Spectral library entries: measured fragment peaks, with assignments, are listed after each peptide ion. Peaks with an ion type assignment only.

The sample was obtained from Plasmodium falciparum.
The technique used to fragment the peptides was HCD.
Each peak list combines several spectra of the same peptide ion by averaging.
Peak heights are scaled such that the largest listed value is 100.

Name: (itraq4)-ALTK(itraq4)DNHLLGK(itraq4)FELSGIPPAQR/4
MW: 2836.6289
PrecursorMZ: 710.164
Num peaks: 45
110.072 13 Imm-H
145.109 14 tag ion
175.119 19 y1
201.124 14 internal LS
215.139 8 internal LT
216.147 7 b1
251.151 5 internal HL
252.110 5 internal NH
284.664 35 y5²⁺
409.255 20 b5²⁺
466.277 10 b6²⁺
471.268 24 y4
534.807 39 b7²⁺
551.294 12 y5-NH3
568.321 100 y5
591.026 5 b12³⁺
591.350 20 b8²⁺
634.040 21 b13³⁺
647.893 6 b9²⁺
671.736 10 b14³⁺
681.406 9 y6
700.748 5 b15³⁺
701.080 8 b15³⁺+i
705.666 8 parent-H2O⁴⁺
705.913 15 parent-NH3⁴⁺
706.162 17 parent-NH3⁴⁺+i
719.753 25 b16³⁺
738.428 14 y7
757.449 9 b17³⁺
772.444 13 y13²⁺
817.508 13 b5
825.461 20 y8
828.984 26 y14²⁺
829.484 31 y14²⁺+i
874.841 6 y21³⁺
885.527 14 y15²⁺
931.549 6 b6
938.547 13 y9
954.056 6 y16²⁺
954.556 8 y16²⁺+i
1007.094 6 b14²⁺
1011.077 5 y17²⁺
1070.119 9 b16-H2O²⁺
1079.127 15 b16²⁺
1135.670 7 b17²⁺
Match probability: 0.99

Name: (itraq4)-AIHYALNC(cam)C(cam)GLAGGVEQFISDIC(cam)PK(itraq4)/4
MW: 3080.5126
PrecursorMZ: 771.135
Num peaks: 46
129.066 4 internal AG
133.043 4 Imm-C(cam)
136.076 10 Imm-Y
145.109 7 tag ion
194.638 5 y2²⁺
201.124 7 internal IS
214.119 4 internal GGV
229.119 6 internal VE
240.098 13 internal EQ-H2O
258.109 9 internal EQ
274.653 4 y3²⁺
291.216 29 y1
298.140 3 internal ISD-H2O
316.151 5 internal ISD
343.162 5 internal GGVE
350.699 5 b5²⁺
388.268 100 y2
414.199 3 internal GVEQ
438.295 4 a3
464.263 5 b7²⁺
466.290 12 b3
530.288 7 y3-H2O
531.270 7 y3-NH3
544.279 4 b8²⁺
548.299 36 y3
624.294 6 b9²⁺
644.294 3 b10-NH3²⁺
652.805 40 b10²⁺
661.384 15 y4
700.391 16 b5
709.347 29 b11²⁺
744.865 24 b12²⁺
773.376 14 b13²⁺
776.411 13 y5
801.887 33 b14²⁺
813.477 10 b6
851.420 12 b15²⁺
863.443 50 y6
915.943 12 b16²⁺
927.521 8 b7
976.527 13 y7
979.972 11 b17²⁺
1053.506 5 b18²⁺
1123.596 5 y8
1304.599 3 b10
1417.690 4 b11
Match probability: 0.99

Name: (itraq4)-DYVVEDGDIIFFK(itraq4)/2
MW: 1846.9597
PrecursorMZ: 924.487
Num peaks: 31
136.076 28 Imm-Y
145.108 22 tag ion
201.124 7 internal VE-CO
229.119 8 internal VE
260.136 61 b1
263.139 5 internal YV
286.140 5 internal GDI
288.083 5 internal DGD
291.215 100 y1
395.205 17 a2
401.167 8 internal VEDG
417.126 7 internal EDGD
423.200 82 b2
438.284 71 y2
494.274 46 a3
504.258 4 b3-H2O
522.269 99 b3
585.353 78 y3
593.343 6 a4
621.337 35 b4
698.437 27 y4
750.380 13 b5
811.523 15 y5
865.406 12 b6
922.430 4 b7
983.569 17 y7
1037.455 23 b8
1098.596 9 y8
1150.540 7 b9
1227.641 11 y9
1326.706 11 y10
Match probability: 0.99

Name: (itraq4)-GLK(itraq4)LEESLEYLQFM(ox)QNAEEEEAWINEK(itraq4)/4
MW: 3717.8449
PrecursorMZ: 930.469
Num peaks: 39
136.076 18 Imm-Y
145.108 8 tag ion
159.092 44 Imm-W
201.087 7 internal AE
241.082 16 internal EE-H2O
243.109 5 internal QN
259.093 18 internal EE
276.102 7 internal M(ox)Q
291.215 39 y1
330.129 5 internal AEE
402.247 7 y2-H2O
420.258 19 y2
423.169 5 internal QFM(ox)
479.796 9 b6²⁺
514.303 6 b7-H2O²⁺
517.276 9 y7²⁺
523.312 13 b7²⁺
534.302 73 y3
570.849 8 b8-H2O²⁺
579.854 17 b8²⁺
587.412 5 b3
644.375 100 b9²⁺
647.385 56 y4
725.906 86 b10²⁺
782.449 32 b11²⁺
833.466 49 y5
846.480 40 b12²⁺
904.503 26 y6
920.015 14 b13²⁺
958.580 8 b6
993.530 10 b14²⁺
1033.550 14 y7
1150.100 6 b17²⁺
1162.585 11 y8
1287.746 16 b9
1291.629 9 y9
1420.676 5 y10
1450.798 5 b10
1451.815 6 b10+i
Match probability: 0.99